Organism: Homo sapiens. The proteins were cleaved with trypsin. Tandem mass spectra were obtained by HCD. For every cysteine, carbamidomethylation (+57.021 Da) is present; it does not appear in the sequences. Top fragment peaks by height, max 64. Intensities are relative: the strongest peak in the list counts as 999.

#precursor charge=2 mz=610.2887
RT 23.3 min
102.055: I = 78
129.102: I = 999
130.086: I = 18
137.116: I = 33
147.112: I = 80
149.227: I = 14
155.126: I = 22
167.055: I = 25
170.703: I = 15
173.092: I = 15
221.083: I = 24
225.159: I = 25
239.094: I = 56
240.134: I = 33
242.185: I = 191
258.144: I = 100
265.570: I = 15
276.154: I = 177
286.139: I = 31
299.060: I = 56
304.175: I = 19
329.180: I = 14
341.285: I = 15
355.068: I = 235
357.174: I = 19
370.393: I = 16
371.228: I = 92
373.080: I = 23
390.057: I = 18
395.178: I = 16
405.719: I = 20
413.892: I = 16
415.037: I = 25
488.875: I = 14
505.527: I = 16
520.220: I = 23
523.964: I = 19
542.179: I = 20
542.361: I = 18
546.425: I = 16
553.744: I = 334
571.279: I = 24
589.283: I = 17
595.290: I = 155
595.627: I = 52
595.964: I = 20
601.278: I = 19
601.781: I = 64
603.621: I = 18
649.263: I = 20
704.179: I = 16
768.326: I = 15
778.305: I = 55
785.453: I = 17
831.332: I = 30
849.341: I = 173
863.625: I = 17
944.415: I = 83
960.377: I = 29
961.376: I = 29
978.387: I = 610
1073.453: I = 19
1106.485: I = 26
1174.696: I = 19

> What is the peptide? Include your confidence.
IKEAEEEDEK
How sure: almost certain, 99%

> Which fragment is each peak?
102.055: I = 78 [E immonium]
129.102: I = 999 [y1-H2O]
130.086: I = 18 [y1-NH3]
137.116: I = 33 [none]
147.112: I = 80 [y1]
149.227: I = 14 [none]
155.126: I = 22 [none]
167.055: I = 25 [none]
170.703: I = 15 [none]
173.092: I = 15 [none]
221.083: I = 24 [none]
225.159: I = 25 [b2-NH3]
239.094: I = 56 [none]
240.134: I = 33 [none]
242.185: I = 191 [b2]
258.144: I = 100 [y2-H2O]
265.570: I = 15 [none]
276.154: I = 177 [y2]
286.139: I = 31 [none]
299.060: I = 56 [none]
304.175: I = 19 [none]
329.180: I = 14 [int KEA]
341.285: I = 15 [none]
355.068: I = 235 [none]
357.174: I = 19 [none]
370.393: I = 16 [none]
371.228: I = 92 [b3]
373.080: I = 23 [none]
390.057: I = 18 [none]
395.178: I = 16 [none]
405.719: I = 20 [none]
413.892: I = 16 [none]
415.037: I = 25 [none]
488.875: I = 14 [none]
505.527: I = 16 [none]
520.220: I = 23 [y4]
523.964: I = 19 [none]
542.179: I = 20 [none]
542.361: I = 18 [none]
546.425: I = 16 [none]
553.744: I = 334 [y9++]
571.279: I = 24 [none]
589.283: I = 17 [none]
595.290: I = 155 [none]
595.627: I = 52 [none]
595.964: I = 20 [none]
601.278: I = 19 [precursor-H2O++]
601.781: I = 64 [none]
603.621: I = 18 [none]
649.263: I = 20 [y5]
704.179: I = 16 [none]
768.326: I = 15 [none]
778.305: I = 55 [y6]
785.453: I = 17 [none]
831.332: I = 30 [y7-H2O]
849.341: I = 173 [y7]
863.625: I = 17 [none]
944.415: I = 83 [b8]
960.377: I = 29 [y8-H2O]
961.376: I = 29 [y8-H2O isotope]
978.387: I = 610 [y8]
1073.453: I = 19 [b9]
1106.485: I = 26 [y9]
1174.696: I = 19 [none]

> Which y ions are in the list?
y1, y2, y4, y5, y6, y7, y8 and y9.

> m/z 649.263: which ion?
What appears at m/z 649.263 is y5, namely the last 5 residues (EEDEK), charge 1+.

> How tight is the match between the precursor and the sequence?
The computed m/z is 610.2881; the error is therefore +1.0 ppm.